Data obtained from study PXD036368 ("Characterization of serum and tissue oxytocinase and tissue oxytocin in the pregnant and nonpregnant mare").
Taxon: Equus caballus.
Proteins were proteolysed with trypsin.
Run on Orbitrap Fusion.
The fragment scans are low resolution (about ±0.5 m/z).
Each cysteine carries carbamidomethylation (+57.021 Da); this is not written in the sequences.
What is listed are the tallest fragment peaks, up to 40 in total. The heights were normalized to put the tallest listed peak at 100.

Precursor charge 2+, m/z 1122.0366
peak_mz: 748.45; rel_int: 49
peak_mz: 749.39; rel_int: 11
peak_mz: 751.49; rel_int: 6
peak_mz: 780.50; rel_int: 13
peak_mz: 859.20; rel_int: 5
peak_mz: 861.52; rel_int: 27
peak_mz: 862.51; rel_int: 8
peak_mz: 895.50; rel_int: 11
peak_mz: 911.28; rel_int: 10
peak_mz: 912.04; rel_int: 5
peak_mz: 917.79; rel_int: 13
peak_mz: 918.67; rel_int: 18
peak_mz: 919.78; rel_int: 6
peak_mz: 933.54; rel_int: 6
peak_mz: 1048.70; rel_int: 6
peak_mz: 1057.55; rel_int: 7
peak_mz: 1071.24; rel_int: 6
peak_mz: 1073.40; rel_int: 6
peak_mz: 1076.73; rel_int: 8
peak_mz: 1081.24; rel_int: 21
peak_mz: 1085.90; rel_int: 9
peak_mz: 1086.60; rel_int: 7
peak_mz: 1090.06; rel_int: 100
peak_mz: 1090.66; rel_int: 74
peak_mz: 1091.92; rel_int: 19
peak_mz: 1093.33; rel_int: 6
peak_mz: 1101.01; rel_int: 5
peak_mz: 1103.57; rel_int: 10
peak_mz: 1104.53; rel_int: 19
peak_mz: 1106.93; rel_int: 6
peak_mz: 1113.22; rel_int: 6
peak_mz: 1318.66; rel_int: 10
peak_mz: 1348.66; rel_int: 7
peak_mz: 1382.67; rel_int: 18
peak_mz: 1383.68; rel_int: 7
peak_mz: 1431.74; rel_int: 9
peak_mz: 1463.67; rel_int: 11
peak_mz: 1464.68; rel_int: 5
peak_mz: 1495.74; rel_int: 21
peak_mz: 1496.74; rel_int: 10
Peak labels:
- b6+, 748.45
- b6+ isotope, 749.39
- y7+, 780.50
- b7+, 861.52
- b7+ isotope, 862.51
- y8+, 895.50
- b9+, 1086.60
- precursor-H2O++, 1113.22
- b11+, 1348.66
- y12+, 1382.67
- y12+ isotope, 1383.68
- b12+, 1463.67
- b12+ isotope, 1464.68
- y13+, 1495.74
- y13+ isotope, 1496.74
Plausible peptides:
- IYRAEDIPQM(+15.99)DDAFSQTVK - 90%
Modifications: oxidation on M10
Precursor mass error: +0.5 ppm
Bonds covered: 5 of 18
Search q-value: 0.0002
Taxon: Equus caballus
Precursor neutral mass: 2242.059 Da
Stretches of unproven order: I1-D6, P8-Q9, M10-D11, A13-K19